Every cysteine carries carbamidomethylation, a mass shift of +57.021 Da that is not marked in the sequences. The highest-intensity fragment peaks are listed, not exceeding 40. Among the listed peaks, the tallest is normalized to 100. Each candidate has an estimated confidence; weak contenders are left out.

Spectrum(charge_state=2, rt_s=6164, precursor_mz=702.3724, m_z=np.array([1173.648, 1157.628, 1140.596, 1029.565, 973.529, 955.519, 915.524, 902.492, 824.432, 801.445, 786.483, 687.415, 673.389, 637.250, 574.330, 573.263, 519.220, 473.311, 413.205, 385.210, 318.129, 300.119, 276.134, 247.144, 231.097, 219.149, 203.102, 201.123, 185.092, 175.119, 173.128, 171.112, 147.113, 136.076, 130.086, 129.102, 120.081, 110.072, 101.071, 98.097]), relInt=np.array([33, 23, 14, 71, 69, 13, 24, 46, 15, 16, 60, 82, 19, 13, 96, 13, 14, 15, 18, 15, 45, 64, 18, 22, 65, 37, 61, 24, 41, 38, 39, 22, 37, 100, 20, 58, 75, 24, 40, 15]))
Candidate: TESIATQAENLVK (prob. 99%)
Mods: none | Error: -0.1 ppm | Matched intensity: 41% | Cleavages seen: 8 of 12 | Taxon: Mus musculus | Neutral mass: 1402.730 Da | Order taken from the database: T1-E2, A8-E9, N10-V12
Identified fragments:
| m/z | ion |
|---|---|
| 147.11 | y1 |
| 473.31 | y4 |
| 673.39 | y6 |
| 801.45 | y7 |
| 902.49 | y8 |
| 973.53 | y9 |
| 1173.65 | y11 |
| 231.10 | b2 |
| 318.13 | b3 |
| 129.10 | y1-H2O |
| 130.09 | y1-NH3 |
| 955.52 | y9-H2O |
| 300.12 | b3-H2O |
| 413.21 | b4-H2O |
| 203.10 | a2 |
| 101.07 | immonium Q |

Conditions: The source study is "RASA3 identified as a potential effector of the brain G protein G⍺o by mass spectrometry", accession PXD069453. The specimen is from Mus musculus. Sample conditions: material: whole brain lysate immunoprecipitate; treatment: control IgG IP; extract: gel plug in-gel tryptic digest. The proteins had been digested by trypsin. Instrument used: Q Exactive Plus. Fragmentation used: HCD.